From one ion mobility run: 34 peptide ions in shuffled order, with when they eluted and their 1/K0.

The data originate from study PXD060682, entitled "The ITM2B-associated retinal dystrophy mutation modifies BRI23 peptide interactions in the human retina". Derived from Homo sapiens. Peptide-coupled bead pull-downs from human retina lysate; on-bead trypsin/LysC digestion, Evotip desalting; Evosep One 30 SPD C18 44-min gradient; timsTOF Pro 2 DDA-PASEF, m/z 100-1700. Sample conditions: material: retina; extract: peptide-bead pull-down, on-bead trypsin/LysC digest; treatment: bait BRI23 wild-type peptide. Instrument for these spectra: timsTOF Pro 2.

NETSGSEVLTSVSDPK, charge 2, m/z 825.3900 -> 1/K0 1.078, RT 18.9 min
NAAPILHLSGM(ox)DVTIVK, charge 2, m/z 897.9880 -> 1/K0 1.180, RT 35.4 min
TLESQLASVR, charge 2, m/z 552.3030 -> 1/K0 0.875, RT 23.5 min
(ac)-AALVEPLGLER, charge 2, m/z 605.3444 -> 1/K0 0.937, RT 39.7 min
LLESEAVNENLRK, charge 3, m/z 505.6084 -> 1/K0 0.822, RT 16.2 min
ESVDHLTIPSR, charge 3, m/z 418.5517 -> 1/K0 0.763, RT 18.9 min
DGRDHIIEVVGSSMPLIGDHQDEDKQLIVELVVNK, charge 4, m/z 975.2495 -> 1/K0 1.135, RT 42.1 min
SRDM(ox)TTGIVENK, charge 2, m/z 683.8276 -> 1/K0 0.935, RT 7.6 min
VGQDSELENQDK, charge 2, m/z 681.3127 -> 1/K0 0.951, RT 8.2 min
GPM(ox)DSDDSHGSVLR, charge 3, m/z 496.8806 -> 1/K0 0.798, RT 12.0 min
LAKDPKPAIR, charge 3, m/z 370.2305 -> 1/K0 0.762, RT 6.8 min
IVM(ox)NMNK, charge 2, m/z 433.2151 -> 1/K0 0.761, RT 12.2 min
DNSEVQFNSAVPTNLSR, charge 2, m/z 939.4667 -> 1/K0 1.138, RT 27.2 min
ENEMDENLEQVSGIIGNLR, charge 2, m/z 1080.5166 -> 1/K0 1.222, RT 41.7 min
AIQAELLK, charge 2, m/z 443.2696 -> 1/K0 0.802, RT 20.6 min
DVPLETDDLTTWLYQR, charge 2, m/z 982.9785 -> 1/K0 1.168, RT 42.0 min
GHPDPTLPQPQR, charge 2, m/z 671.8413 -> 1/K0 0.946, RT 12.6 min
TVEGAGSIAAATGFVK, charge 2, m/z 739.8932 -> 1/K0 1.129, RT 30.0 min
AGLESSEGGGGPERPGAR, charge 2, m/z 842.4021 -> 1/K0 1.106, RT 8.9 min
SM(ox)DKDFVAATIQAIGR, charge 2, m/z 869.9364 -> 1/K0 1.114, RT 35.2 min
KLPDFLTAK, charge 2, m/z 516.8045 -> 1/K0 0.850, RT 26.9 min
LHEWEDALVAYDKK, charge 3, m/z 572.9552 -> 1/K0 0.874, RT 28.3 min
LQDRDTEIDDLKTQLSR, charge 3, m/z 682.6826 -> 1/K0 0.948, RT 25.0 min
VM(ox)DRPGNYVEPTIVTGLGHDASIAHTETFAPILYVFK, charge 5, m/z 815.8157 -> 1/K0 1.030, RT 42.1 min
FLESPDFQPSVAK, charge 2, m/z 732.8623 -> 1/K0 1.007, RT 27.7 min
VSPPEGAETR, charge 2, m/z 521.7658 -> 1/K0 0.833, RT 8.3 min
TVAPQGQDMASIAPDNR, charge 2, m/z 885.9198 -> 1/K0 1.113, RT 18.5 min
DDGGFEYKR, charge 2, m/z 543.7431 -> 1/K0 0.877, RT 10.6 min
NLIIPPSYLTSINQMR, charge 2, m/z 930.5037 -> 1/K0 1.174, RT 40.3 min
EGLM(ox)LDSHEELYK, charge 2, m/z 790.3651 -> 1/K0 1.037, RT 22.3 min
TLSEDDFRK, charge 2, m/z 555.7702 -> 1/K0 0.880, RT 12.0 min
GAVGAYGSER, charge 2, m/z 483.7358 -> 1/K0 0.836, RT 8.1 min
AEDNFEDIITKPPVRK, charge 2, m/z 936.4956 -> 1/K0 1.160, RT 26.3 min
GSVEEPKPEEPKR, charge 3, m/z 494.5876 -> 1/K0 0.824, RT 7.0 min